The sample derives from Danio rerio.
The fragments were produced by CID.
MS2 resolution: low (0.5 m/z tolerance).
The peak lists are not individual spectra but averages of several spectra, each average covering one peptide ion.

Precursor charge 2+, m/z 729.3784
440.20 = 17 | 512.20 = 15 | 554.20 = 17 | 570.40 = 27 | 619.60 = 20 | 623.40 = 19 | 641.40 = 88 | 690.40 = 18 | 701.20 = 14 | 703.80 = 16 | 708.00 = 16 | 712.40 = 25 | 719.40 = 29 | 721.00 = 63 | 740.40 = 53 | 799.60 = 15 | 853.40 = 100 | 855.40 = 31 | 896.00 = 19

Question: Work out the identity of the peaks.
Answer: 440.20 y4+; 554.20 y5+; 641.40 y6+; 740.40 y7+; 853.40 y8+; 512.20 y10++; 619.60 y12++; 690.40 a7+

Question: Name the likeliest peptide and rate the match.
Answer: YGVDGILVSNHGAR [very high]

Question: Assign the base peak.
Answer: Peak m/z 853.40 -> y8+: the last 8 residues (LVSNHGAR), charge 1+.

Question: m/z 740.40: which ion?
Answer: The identity of the m/z 740.40 peak is y7+: the last 7 residues (VSNHGAR), charge 1+.

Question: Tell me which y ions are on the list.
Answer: y4, y5, y6, y7, y8, y10 and y12.